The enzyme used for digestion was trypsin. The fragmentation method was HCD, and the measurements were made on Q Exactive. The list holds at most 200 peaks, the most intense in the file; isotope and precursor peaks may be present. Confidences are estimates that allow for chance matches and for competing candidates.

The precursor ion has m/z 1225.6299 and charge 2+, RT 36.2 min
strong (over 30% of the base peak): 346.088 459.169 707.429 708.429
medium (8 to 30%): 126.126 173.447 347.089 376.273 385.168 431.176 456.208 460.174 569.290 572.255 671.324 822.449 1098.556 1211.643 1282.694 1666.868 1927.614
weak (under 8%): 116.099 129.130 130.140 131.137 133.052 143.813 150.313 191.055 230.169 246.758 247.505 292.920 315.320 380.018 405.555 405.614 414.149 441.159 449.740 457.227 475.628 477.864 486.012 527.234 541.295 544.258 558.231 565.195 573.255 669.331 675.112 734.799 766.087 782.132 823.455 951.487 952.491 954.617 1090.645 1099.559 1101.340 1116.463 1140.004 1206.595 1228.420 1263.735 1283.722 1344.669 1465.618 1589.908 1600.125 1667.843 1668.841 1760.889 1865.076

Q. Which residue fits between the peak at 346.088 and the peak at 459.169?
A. A difference of 113.081 is observed; it matches leucine or isoleucine (L/I), residue mass 113.084.

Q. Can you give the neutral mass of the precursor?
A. 2449.245 Da, i.e. (m/z − 1.00728) × 2.

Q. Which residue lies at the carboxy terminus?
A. That is lysine (K).

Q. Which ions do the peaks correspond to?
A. 126.126 reporter ion, 129.130 reporter ion, 130.140 reporter ion, 131.137 reporter ion, 230.169 tag ion, 346.088 b3, 347.089 b3 iso1, 376.273 y1, 385.168 internal PTDA, 431.176 a4, 441.159 b4-H2O, 456.208 internal PTDAA, 457.227 internal DDLL, 459.169 b4, 460.174 b4 iso1, 544.258 a5, 569.290 internal PTDAAL, 572.255 b5, 573.255 b5 iso1, 671.324 b6, 707.429 y4, 708.429 y4 iso1, 822.449 y5, 823.455 y5 iso1, 951.487 y6, 952.491 y6 iso1, 1098.556 y7, 1099.559 y7 iso1, 1211.643 y8, 1282.694 y9, 1666.868 y13

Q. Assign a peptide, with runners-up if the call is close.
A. DDDLLVLPTDAALFEDPSFK(+229.16), probability 0.99

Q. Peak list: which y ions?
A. y1, y4, y5, y6, y7, y8, y9 and y13.

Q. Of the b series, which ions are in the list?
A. b3, b4, b5 and b6.

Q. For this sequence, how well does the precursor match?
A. With a calculated m/z of 1225.6306, the error comes to -0.6 ppm.

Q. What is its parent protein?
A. L-ascorbate peroxidase T, chloroplastic (APXT, Q42593), residues 293 to 312; it is shared, with other genes numbering 6.